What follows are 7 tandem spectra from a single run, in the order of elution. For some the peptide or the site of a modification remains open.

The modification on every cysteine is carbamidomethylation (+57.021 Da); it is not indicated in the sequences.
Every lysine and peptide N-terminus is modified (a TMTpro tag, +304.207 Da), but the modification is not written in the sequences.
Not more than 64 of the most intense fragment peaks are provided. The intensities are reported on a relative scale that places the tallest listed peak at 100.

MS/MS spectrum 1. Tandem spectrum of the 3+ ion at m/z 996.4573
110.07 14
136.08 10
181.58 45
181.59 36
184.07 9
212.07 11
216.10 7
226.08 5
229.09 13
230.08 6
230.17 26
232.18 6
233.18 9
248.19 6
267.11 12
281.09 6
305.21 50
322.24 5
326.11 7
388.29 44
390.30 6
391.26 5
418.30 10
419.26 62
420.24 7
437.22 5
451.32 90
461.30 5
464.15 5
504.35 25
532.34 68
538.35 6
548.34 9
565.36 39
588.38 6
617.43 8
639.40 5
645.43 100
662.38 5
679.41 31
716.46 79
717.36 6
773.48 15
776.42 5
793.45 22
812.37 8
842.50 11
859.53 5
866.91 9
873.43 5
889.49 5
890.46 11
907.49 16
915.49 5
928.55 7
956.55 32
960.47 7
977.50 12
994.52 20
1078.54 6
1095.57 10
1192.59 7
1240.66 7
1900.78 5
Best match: NILAGS[+79.9663]NTS[+79.9663]NNNNNTSNNNNK
Posterior probability: 60%
Competing matches: NILAGS[+79.9663]NT[+79.9663]SNNNNNTSNNNNK, 30%; NILAGSNT[+79.9663]S[+79.9663]NNNNNTSNNNNK, 5%
The doubt is over which residue is modified.
What each peak is, assuming the first:
110.07 14 ?
136.08 10 ?
181.58 45 ?
181.59 36 ?
184.07 9 ?
212.07 11 ?
216.10 7 int NT
226.08 5 ?
229.09 13 int NN
230.08 6 ?
230.17 26 ?
232.18 6 ?
233.18 9 ?
248.19 6 ?
267.11 12 ?
281.09 6 ?
305.21 50 tag ion
322.24 5 ?
326.11 7 ?
388.29 44 ?
390.30 6 ?
391.26 5 a1
418.30 10 ?
419.26 62 b1
420.24 7 ?
437.22 5 ?
451.32 90 y1
461.30 5 ?
464.15 5 ?
504.35 25 a2
532.34 68 b2
538.35 6 ?
548.34 9 y2-NH3
565.36 39 y2
588.38 6 ?
617.43 8 a3
639.40 5 ?
645.43 100 b3
662.38 5 y3-NH3
679.41 31 y3
716.46 79 b4
717.36 6 ?
773.48 15 b5
776.42 5 y4-NH3
793.45 22 y4
812.37 8 ?
842.50 11 b6-H3PO4
859.53 5 ?
866.91 9 ?
873.43 5 ?
889.49 5 ?
890.46 11 y5-NH3
907.49 16 y5
915.49 5 ?
928.55 7 ?
956.55 32 b7-H3PO4
960.47 7 ?
977.50 12 y6-NH3
994.52 20 y6
1078.54 6 y7-NH3
1095.57 10 y7
1192.59 7 y8-NH3
1240.66 7 ?
1900.78 5 ?

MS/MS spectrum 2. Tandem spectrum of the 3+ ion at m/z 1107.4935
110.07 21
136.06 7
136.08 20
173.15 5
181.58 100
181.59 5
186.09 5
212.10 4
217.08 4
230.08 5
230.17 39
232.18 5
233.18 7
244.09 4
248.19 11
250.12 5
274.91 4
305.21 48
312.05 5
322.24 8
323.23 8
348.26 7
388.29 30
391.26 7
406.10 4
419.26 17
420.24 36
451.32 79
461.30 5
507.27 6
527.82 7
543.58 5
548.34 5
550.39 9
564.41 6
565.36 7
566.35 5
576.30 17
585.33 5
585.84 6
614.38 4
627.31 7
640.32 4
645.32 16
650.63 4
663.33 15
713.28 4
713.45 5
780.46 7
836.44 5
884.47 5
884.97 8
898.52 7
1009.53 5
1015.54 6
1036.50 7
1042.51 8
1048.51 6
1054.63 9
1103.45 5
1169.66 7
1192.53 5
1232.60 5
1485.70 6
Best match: DSSS[+79.9663]PSYS[+79.9663]YDINQQDDRNAYVK
Posterior probability: 20%
Competing matches: DSSS[+79.9663]PS[+79.9663]YSYDINQQDDRNAYVK, 20%; DSSS[+79.9663]PSY[+79.9663]SYDINQQDDRNAYVK, 10%; DSS[+79.9663]SPS[+79.9663]YSYDINQQDDRNAYVK, 5%
The doubt is over which residue is modified.
What each peak is, assuming the first:
110.07 21 ?
136.06 7 ?
136.08 20 imm. Y
173.15 5 ?
181.58 100 ?
181.59 5 ?
186.09 5 ?
212.10 4 ?
217.08 4 ?
230.08 5 ?
230.17 39 ?
232.18 5 ?
233.18 7 ?
244.09 4 ?
248.19 11 ?
250.12 5 ?
274.91 4 ?
305.21 48 tag ion
312.05 5 ?
322.24 8 ?
323.23 8 ?
348.26 7 ?
388.29 30 ?
391.26 7 ?
406.10 4 ?
419.26 17 ?
420.24 36 b1
451.32 79 y1
461.30 5 ?
507.27 6 b2
527.82 7 y6^2
543.58 5 ?
548.34 5 ?
550.39 9 y2
564.41 6 ?
565.36 7 ?
566.35 5 ?
576.30 17 b3-H2O
585.33 5 y7^2
585.84 6 y7^2 isotope
614.38 4 ?
627.31 7 ?
640.32 4 ?
645.32 16 ?
650.63 4 ?
663.33 15 b4-H3PO4
713.28 4 ?
713.45 5 y3
780.46 7 ?
836.44 5 ?
884.47 5 y12^2
884.97 8 y12^2 isotope
898.52 7 y5
1009.53 5 ?
1015.54 6 ?
1036.50 7 ?
1042.51 8 ?
1048.51 6 ?
1054.63 9 y6
1103.45 5 ?
1169.66 7 y7
1192.53 5 ?
1232.60 5 ?
1485.70 6 ?

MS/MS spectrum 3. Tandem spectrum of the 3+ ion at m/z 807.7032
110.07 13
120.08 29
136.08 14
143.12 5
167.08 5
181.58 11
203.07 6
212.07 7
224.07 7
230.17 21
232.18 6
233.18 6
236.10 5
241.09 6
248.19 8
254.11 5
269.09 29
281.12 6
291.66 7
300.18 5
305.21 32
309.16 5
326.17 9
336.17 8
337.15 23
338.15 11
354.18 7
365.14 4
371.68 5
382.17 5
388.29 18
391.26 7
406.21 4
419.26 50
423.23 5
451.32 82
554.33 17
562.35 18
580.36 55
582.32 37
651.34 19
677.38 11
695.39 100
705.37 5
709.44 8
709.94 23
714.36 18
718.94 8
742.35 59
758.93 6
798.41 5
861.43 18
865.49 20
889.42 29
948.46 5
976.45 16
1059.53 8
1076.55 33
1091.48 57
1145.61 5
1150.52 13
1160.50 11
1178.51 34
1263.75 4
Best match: NYCFSDSPS[+79.9663]NGIDEK
Posterior probability: 90%
Competing matches: NYCFSDS[+79.9663]PSNGIDEK, 5%
The doubt is over which residue is modified.
What each peak is, assuming the first:
110.07 13 ?
120.08 29 imm. F
136.08 14 imm. Y
143.12 5 ?
167.08 5 ?
181.58 11 ?
203.07 6 int SD
212.07 7 ?
224.07 7 ?
230.17 21 ?
232.18 6 ?
233.18 6 ?
236.10 5 ?
241.09 6 ?
248.19 8 ?
254.11 5 ?
269.09 29 ?
281.12 6 ?
291.66 7 ?
300.18 5 ?
305.21 32 tag ion
309.16 5 ?
326.17 9 ?
336.17 8 ?
337.15 23 ?
338.15 11 ?
354.18 7 ?
365.14 4 ?
371.68 5 ?
382.17 5 ?
388.29 18 ?
391.26 7 a1
406.21 4 ?
419.26 50 b1
423.23 5 ?
451.32 82 y1
554.33 17 a2
562.35 18 y2-H2O
580.36 55 y2
582.32 37 b2
651.34 19 ?
677.38 11 y3-H2O
695.39 100 y3
705.37 5 ?
709.44 8 ?
709.94 23 ?
714.36 18 a3
718.94 8 ?
742.35 59 b3
758.93 6 ?
798.41 5 ?
861.43 18 a4
865.49 20 y5
889.42 29 b4
948.46 5 a5
976.45 16 b5
1059.53 8 ?
1076.55 33 ?
1091.48 57 b6
1145.61 5 y8-H3PO4
1150.52 13 a7
1160.50 11 b7-H2O
1178.51 34 b7
1263.75 4 ?

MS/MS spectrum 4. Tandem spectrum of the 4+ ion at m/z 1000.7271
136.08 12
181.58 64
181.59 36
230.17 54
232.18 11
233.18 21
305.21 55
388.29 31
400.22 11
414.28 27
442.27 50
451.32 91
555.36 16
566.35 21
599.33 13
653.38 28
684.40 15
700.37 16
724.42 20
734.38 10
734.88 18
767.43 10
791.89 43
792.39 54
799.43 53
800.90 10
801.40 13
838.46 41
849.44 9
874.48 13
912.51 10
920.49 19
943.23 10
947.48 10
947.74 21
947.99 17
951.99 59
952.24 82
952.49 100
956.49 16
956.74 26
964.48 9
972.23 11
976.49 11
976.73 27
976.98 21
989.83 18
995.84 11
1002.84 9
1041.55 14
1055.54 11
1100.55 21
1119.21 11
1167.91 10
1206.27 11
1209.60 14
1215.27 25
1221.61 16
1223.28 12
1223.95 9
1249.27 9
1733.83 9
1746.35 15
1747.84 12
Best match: HLEDLERSNS[+79.9663]DIYS[+79.9663]ESQKFDNASDK
Posterior probability: 40%
Competing matches: HLEDLERSNS[+79.9663]DIY[+79.9663]SESQKFDNASDK, 20%; HLEDLERS[+79.9663]NSDIYS[+79.9663]ESQKFDNASDK, 15%; HLEDLERS[+79.9663]NSDIY[+79.9663]SESQKFDNASDK, 10%
The doubt is over which residue is modified.
What each peak is, assuming the first:
136.08 12 imm. Y
181.58 64 ?
181.59 36 ?
230.17 54 ?
232.18 11 ?
233.18 21 ?
305.21 55 tag ion
388.29 31 ?
400.22 11 b4^2
414.28 27 a1
442.27 50 b1
451.32 91 y1
555.36 16 b2
566.35 21 y2
599.33 13 b7^2
653.38 28 y3
684.40 15 b3
700.37 16 ?
724.42 20 y4
734.38 10 b10-H3PO4^2
734.88 18 b10-H3PO4^2 isotope
767.43 10 ?
791.89 43 b11-H3PO4^2
792.39 54 b11-H3PO4^2 isotope
799.43 53 b4
800.90 10 ?
801.40 13 ?
838.46 41 y5
849.44 9 ?
874.48 13 y10^2
912.51 10 b5
920.49 19 ?
943.23 10 ?
947.48 10 ?
947.74 21 ?
947.99 17 ?
951.99 59 ?
952.24 82 ?
952.49 100 ?
956.49 16 ?
956.74 26 ?
964.48 9 ?
972.23 11 ?
976.49 11 ?
976.73 27 ?
976.98 21 ?
989.83 18 ?
995.84 11 ?
1002.84 9 ?
1041.55 14 b6
1055.54 11 ?
1100.55 21 y7
1119.21 11 ?
1167.91 10 ?
1206.27 11 ?
1209.60 14 ?
1215.27 25 ?
1221.61 16 ?
1223.28 12 ?
1223.95 9 ?
1249.27 9 ?
1733.83 9 ?
1746.35 15 ?
1747.84 12 ?

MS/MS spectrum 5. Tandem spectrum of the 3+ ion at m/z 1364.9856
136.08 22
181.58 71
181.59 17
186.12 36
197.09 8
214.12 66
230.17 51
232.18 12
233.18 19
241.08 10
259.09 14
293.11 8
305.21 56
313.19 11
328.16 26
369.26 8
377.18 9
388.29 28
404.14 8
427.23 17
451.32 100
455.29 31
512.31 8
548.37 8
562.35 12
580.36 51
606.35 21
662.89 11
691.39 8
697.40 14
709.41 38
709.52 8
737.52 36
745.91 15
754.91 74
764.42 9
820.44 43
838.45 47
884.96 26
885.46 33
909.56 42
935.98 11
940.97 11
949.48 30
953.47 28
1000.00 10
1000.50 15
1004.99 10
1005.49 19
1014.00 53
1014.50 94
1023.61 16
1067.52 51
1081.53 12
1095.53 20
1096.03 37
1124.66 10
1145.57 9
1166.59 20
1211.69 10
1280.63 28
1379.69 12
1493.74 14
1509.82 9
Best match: KGDNTSLS[+79.9663]DMEEEYVNVNVNVNDEEEK
Posterior probability: 99%
Competing matches: none in contention
What each peak is:
136.08 22 imm. Y
181.58 71 ?
181.59 17 ?
186.12 36 int VN-CO
197.09 8 ?
214.12 66 int VN
230.17 51 ?
232.18 12 ?
233.18 19 ?
241.08 10 int EE-H2O
259.09 14 int EE
293.11 8 int EY
305.21 56 tag ion
313.19 11 int VNV
328.16 26 int NVN
369.26 8 b1^2
377.18 9 int YVN
388.29 28 ?
404.14 8 ?
427.23 17 int VNVN
451.32 100 y1
455.29 31 b3^2
512.31 8 b4^2
548.37 8 ?
562.35 12 y2-H2O
580.36 51 y2
606.35 21 b6^2
662.89 11 b7^2
691.39 8 y3-H2O
697.40 14 b8-H3PO4^2
709.41 38 y3
709.52 8 a1
737.52 36 b1
745.91 15 ?
754.91 74 b9-H3PO4^2
764.42 9 ?
820.44 43 y4-H2O
838.45 47 y4
884.96 26 b11-H3PO4^2
885.46 33 b11-H3PO4^2 isotope
909.56 42 b3
935.98 11 ?
940.97 11 ?
949.48 30 b12-H3PO4^2
953.47 28 y5
1000.00 10 ?
1000.50 15 ?
1004.99 10 ?
1005.49 19 ?
1014.00 53 b13-H3PO4^2
1014.50 94 b13-H3PO4^2 isotope
1023.61 16 b4
1067.52 51 y6
1081.53 12 ?
1095.53 20 b14-H3PO4^2
1096.03 37 b14-H3PO4^2 isotope
1124.66 10 b5
1145.57 9 ?
1166.59 20 y7
1211.69 10 b6
1280.63 28 y8
1379.69 12 y9
1493.74 14 y10
1509.82 9 ?

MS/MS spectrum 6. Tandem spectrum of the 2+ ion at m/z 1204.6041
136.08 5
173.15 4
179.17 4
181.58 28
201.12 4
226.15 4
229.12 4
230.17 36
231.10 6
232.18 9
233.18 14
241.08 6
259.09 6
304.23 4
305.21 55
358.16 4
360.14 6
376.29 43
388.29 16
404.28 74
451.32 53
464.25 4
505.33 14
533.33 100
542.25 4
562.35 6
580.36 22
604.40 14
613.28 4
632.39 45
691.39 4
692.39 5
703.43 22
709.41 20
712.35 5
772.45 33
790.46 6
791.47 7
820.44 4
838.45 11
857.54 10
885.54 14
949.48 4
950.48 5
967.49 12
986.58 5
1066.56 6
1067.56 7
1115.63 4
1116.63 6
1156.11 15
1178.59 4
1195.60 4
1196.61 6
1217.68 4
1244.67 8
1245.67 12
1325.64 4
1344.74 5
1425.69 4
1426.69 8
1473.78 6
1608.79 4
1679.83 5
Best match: VEVAS[+79.9663]ITEEVEEEEK
Posterior probability: 70%
Competing matches: VEVASIT[+79.9663]EEVEEEEK, 25%
The doubt is over which residue is modified.
What each peak is, assuming the first:
136.08 5 ?
173.15 4 ?
179.17 4 ?
181.58 28 ?
201.12 4 int EV-CO
226.15 4 ?
229.12 4 int EV
230.17 36 ?
231.10 6 int TE
232.18 9 ?
233.18 14 ?
241.08 6 int EE-H2O
259.09 6 int EE
304.23 4 ?
305.21 55 tag ion
358.16 4 int EEV
360.14 6 int TEE
376.29 43 a1
388.29 16 ?
404.28 74 b1
451.32 53 y1
464.25 4 ?
505.33 14 a2
533.33 100 b2
542.25 4 ?
562.35 6 y2-H2O
580.36 22 y2
604.40 14 a3
613.28 4 ?
632.39 45 b3
691.39 4 y3-H2O
692.39 5 ?
703.43 22 b4
709.41 20 y3
712.35 5 ?
772.45 33 b5-H3PO4
790.46 6 ?
791.47 7 ?
820.44 4 y4-H2O
838.45 11 y4
857.54 10 ?
885.54 14 b6-H3PO4
949.48 4 y5-H2O
950.48 5 y5-H2O isotope
967.49 12 y5
986.58 5 b7-H3PO4
1066.56 6 y6
1067.56 7 y6 isotope
1115.63 4 b8-H3PO4
1116.63 6 ?
1156.11 15 ?
1178.59 4 ?
1195.60 4 y7
1196.61 6 y7 isotope
1217.68 4 ?
1244.67 8 b9-H3PO4
1245.67 12 ?
1325.64 4 ?
1344.74 5 ?
1425.69 4 y9
1426.69 8 ?
1473.78 6 ?
1608.79 4 ?
1679.83 5 ?

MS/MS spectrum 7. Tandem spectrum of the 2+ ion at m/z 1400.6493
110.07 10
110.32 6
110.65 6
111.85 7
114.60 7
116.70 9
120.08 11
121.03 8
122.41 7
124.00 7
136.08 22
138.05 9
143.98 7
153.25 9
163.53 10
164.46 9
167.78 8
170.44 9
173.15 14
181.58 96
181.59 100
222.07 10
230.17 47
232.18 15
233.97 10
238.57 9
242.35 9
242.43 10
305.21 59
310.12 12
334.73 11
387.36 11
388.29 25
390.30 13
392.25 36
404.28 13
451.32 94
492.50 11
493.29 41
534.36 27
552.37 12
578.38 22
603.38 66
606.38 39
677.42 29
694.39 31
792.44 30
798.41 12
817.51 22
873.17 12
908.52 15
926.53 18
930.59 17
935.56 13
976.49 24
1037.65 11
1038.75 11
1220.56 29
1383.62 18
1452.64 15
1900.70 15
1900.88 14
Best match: STLADS[+79.9663]DEDYSIITLCT[+79.9663]K
Posterior probability: 90%
Competing matches: STLADS[+79.9663]DEDYS[+79.9663]IITLCTK, 5%
The doubt is over which residue is modified.
What each peak is, assuming the first:
110.07 10 ?
110.32 6 ?
110.65 6 ?
111.85 7 ?
114.60 7 ?
116.70 9 ?
120.08 11 ?
121.03 8 ?
122.41 7 ?
124.00 7 ?
136.08 22 imm. Y
138.05 9 ?
143.98 7 ?
153.25 9 ?
163.53 10 ?
164.46 9 ?
167.78 8 ?
170.44 9 ?
173.15 14 ?
181.58 96 ?
181.59 100 ?
222.07 10 ?
230.17 47 ?
232.18 15 ?
233.97 10 ?
238.57 9 ?
242.35 9 ?
242.43 10 ?
305.21 59 tag ion
310.12 12 ?
334.73 11 ?
387.36 11 ?
388.29 25 ?
390.30 13 ?
392.25 36 b1
404.28 13 ?
451.32 94 y1
492.50 11 ?
493.29 41 b2
534.36 27 y2-H3PO4
552.37 12 ?
578.38 22 a3
603.38 66 ?
606.38 39 b3
677.42 29 b4
694.39 31 y3-H3PO4
792.44 30 b5
798.41 12 ?
817.51 22 ?
873.17 12 ?
908.52 15 y5-H3PO4
926.53 18 ?
930.59 17 ?
935.56 13 ?
976.49 24 b7-H3PO4
1037.65 11 ?
1038.75 11 ?
1220.56 29 b9-H3PO4
1383.62 18 b10-H3PO4
1452.64 15 ?
1900.70 15 ?
1900.88 14 ?

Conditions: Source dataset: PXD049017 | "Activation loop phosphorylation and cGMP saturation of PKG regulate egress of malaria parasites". Species sampled: Plasmodium falciparum 3D7. Recorded for this sample: strain: 3D7; material: schizonts; treatment: compound 2 for 2 h then washout for 15 min; extract: phosphopeptides (SMOAC TiO2 and Fe-NTA), high pH reversed-phase fraction; tmt mix: PKG-GFP control, pkg T695A and pkg T695E lines (rapamycin treated), 3 biological x 2 technical replicates; fraction: 4. The digesting enzyme was trypsin. Spectra from Orbitrap Eclipse, fragmentation method HCD.